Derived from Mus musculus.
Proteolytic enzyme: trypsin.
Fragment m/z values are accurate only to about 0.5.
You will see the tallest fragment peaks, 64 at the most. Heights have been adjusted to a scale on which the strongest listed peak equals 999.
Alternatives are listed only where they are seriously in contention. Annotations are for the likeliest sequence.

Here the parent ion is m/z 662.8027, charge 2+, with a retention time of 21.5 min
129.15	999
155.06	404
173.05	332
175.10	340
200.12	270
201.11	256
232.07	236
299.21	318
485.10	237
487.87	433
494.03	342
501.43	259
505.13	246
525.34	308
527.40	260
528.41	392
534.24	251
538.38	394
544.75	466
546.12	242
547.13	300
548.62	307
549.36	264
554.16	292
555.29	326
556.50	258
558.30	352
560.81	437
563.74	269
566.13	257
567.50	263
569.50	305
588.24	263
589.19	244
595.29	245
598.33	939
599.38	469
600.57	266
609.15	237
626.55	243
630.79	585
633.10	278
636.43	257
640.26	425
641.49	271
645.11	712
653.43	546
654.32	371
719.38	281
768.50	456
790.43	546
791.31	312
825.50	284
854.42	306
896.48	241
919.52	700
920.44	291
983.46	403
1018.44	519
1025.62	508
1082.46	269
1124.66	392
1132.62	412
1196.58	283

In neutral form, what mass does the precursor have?
1323.591 Da, calculated as (m/z − 1.00728) × 2.

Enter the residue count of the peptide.
It has 12 residues.

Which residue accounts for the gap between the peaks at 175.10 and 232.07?
The match is glycine (G): gap 56.97, residue mass 57.02.

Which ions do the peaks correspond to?
175.10: y1 +R, 232.07: y2 +G, 549.36: y5 +GME, 636.43: y6 +S, 854.42: y8 +AM(ox), 983.46: y9 +E, 1082.46: y10 +V, 1196.58: y11 +N, 525.34: b5-NH3

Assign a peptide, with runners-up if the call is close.
KNVEAM(ox)SGMEGR, probability 98%

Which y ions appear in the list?
y1, y2, y5, y6, y8, y9, y10 and y11.